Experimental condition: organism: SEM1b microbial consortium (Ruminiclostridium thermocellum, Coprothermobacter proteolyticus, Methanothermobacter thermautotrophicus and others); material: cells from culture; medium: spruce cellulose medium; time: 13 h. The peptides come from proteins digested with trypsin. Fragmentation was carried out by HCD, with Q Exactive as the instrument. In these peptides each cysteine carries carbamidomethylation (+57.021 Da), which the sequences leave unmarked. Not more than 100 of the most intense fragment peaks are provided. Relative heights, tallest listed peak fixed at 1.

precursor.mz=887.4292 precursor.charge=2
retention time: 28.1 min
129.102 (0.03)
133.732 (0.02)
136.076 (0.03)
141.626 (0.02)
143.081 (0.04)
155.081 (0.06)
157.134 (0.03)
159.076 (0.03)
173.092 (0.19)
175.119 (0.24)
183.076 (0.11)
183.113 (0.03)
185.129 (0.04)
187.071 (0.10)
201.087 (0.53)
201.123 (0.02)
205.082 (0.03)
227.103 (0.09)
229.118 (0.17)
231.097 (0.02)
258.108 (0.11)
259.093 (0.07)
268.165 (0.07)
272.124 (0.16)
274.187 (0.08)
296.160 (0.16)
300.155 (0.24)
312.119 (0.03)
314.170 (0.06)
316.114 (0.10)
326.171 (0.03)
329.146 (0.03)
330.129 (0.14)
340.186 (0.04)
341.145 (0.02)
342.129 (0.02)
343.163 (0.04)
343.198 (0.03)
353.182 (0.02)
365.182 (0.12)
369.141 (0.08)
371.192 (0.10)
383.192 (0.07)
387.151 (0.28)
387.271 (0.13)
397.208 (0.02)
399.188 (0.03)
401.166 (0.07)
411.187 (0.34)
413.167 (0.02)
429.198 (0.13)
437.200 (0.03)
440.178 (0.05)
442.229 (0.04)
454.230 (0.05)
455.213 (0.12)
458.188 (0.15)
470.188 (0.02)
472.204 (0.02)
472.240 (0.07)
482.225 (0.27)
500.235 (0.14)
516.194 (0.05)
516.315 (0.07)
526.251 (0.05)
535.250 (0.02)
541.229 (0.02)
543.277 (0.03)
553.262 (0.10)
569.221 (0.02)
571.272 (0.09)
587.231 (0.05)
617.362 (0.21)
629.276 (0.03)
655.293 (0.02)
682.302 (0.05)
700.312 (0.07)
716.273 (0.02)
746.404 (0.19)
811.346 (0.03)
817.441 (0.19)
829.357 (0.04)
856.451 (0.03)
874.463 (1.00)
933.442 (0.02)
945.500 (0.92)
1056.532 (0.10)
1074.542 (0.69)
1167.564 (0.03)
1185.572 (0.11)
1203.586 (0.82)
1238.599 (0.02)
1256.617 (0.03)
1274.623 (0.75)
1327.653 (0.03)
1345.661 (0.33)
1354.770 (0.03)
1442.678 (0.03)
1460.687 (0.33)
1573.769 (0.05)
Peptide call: EALDAAEEAGAETELVR
Match probability: 0.99
Elemental formula: C73H120N20O31 | Error: +0.6 ppm | Bond coverage: 15 of 16 | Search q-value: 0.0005 | Residues the ladder does not order: E1-A2
Interpreted peaks: 143.081: AA internal | 157.134: AL-CO internal | 159.076: DA-CO internal | 173.092: a2 | 175.119: y1 | 183.076: b2-H2O | 185.129: AL internal | 187.071: DA internal | 201.087: b2 | 201.123: LD-CO internal | 229.118: LD internal | 231.097: ET internal | 258.108: DAA internal | 259.093: EE internal | 272.124: AAE internal | 274.187: y2 | 296.160: b3-H2O | 300.155: ALD internal | 312.119: AEE-H2O internal | 314.170: b3 | 329.146: EAGA internal | 330.129: AEE internal | 371.192: ALDA internal | 387.151: DAAE internal | 387.271: y3 | 401.166: AAEE internal | 411.187: b4-H2O | 429.198: b4 | 472.240: a5 | 482.225: b5-H2O | 500.235: b5 | 516.315: y4 | 543.277: a6 | 553.262: b6-H2O | 571.272: b6 | 617.362: y5 | 682.302: b7-H2O | 700.312: b7 | 746.404: y6 | 811.346: b8-H2O | 817.441: y7 | 829.357: b8 | 856.451: y8-H2O | 874.463: y8 | 945.500: y9 | 1056.532: y10-H2O | 1074.542: y10 | 1185.572: y11-H2O | 1203.586: y11 | 1256.617: y12-H2O | 1274.623: y12 | 1327.653: y13-H2O | 1345.661: y13 | 1442.678: y14-H2O | 1460.687: y14 | 1573.769: y15